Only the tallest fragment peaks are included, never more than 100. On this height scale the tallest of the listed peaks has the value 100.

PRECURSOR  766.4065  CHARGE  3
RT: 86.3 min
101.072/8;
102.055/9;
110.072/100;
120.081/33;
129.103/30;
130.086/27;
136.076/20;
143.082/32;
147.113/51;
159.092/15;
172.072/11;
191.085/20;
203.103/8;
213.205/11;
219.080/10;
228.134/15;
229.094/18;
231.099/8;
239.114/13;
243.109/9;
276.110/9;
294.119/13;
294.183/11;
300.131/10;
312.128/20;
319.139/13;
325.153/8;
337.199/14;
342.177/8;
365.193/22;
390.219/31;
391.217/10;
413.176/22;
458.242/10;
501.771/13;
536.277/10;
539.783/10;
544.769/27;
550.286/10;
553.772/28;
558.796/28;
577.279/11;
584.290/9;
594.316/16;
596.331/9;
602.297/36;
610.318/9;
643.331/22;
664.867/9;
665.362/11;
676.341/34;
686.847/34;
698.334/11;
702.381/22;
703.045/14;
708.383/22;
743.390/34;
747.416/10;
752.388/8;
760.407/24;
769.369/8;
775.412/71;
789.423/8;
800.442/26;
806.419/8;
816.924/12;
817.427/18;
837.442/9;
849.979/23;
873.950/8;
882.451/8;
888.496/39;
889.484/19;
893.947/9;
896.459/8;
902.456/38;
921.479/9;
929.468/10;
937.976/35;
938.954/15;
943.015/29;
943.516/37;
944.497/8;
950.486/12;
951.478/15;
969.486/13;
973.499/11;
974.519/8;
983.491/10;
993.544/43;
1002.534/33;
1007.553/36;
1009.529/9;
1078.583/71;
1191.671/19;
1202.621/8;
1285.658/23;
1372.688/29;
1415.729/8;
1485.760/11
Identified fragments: y1 +K (147.113), y2 +F (294.183), y7 (837.442), y9 +GL (1007.553), y10 +A (1078.583), y11 +I (1191.671), y11++ (596.331), y12++ +H (664.867), y13 +S (1415.729), y13++ (708.383), y15++ +AL (800.442), y16++ +V (849.979), y17++ +W (943.015), y18++ +T (993.544), b3 +SSH (312.128), b4 +T (413.176), b5++ +W (300.131), b6 +V (698.334), b7 +A (769.369), b8 +L (882.451), b9 +S (969.486), b10++ +H (553.772), b11++ +I (610.318), b19++ (1002.534), y1-H2O (129.103), y1-NH3 (130.086), b3-H2O (294.119), b9-H2O (951.478), b10-H2O++ (544.769), precursor-H2O+++ (760.407), HT internal (239.114), TWVA internal (458.242), H immonium (110.072), F immonium (120.081), W immonium (159.092), y17++ iso1 (943.516)
Candidate peptides:
* SSHTWVALSHIAGLCNRAVFK, 0.99
PTMs: none
Calculated monoisotopic mass: 2296.1899 Da
Share of listed intensity explained: 45%
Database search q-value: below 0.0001
Protein: Sodium/potassium-transporting ATPase subunit alpha-3 (Atp1a3, Q6PIC6)
Position in protein: 404-424
Observed mass: 2296.198 Da
Order taken from the database: S1-H3, G13-L14, C15-V19

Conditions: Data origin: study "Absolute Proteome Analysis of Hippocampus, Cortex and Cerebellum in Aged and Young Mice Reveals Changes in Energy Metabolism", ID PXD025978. The sample derives from Mus musculus. Recorded for this sample: strain: C57BL/10J; extract: SDS lysate, MED FASP LysC and trypsin digest. Digestion was done with trypsin. The peptide ions were fragmented by HCD; the mass spectrometer was Q Exactive HF.